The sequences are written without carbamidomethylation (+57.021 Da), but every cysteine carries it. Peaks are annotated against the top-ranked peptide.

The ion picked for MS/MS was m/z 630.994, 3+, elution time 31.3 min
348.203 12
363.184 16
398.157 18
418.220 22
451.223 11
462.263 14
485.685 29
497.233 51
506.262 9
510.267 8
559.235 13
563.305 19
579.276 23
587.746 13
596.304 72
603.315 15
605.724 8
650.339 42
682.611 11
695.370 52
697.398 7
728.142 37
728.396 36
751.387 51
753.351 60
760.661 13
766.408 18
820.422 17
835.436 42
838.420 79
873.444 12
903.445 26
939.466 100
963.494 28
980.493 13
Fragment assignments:
* 363.184 = y3
* 462.263 = y4
* 497.233 = b5
* 563.305 = y5
* 579.276 = b6-NH3
* 596.304 = b6
* 650.339 = y6
* 695.370 = b7
* 751.387 = y7
* 766.408 = b8
* 835.436 = b9-H2O
* 838.420 = y8
* 939.466 = y9
Assignment: NPDAVVVASVTSTSTVESK
ID confidence: 99%
Modifications: none | Monoisotopic mass: 1889.9582 Da | Share of listed intensity explained: 58% | Cleavages seen: 11 of 18 | Precursor neutral mass: 1889.960 Da

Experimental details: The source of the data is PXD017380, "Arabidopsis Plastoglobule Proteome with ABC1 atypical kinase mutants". Derived from Arabidopsis thaliana. Sample details: strain: Col-0; time: 2.5 weeks growth; medium: soil, 16 hour photoperiod. Enzymatic digestion was performed using trypsin. MS instrument: Q Exactive.